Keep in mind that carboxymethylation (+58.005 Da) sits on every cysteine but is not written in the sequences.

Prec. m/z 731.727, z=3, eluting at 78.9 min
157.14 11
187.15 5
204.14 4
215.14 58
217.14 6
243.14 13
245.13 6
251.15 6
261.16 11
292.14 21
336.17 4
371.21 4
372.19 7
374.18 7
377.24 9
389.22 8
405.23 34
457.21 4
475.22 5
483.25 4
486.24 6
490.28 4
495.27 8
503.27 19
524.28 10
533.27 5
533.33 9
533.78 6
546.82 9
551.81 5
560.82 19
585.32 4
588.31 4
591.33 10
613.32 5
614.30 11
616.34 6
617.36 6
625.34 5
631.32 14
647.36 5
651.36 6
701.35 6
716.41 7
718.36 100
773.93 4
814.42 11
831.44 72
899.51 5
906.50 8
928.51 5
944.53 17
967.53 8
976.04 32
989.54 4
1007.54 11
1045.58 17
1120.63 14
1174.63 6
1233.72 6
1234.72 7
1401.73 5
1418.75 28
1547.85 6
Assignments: none made
Hits: unassigned
Precursor neutral mass: 2192.159 Da

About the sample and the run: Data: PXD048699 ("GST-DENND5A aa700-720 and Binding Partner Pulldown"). The sample was sourced from Rattus norvegicus. Protein digestion was performed with trypsin. What were the spectra measured on? Orbitrap Fusion.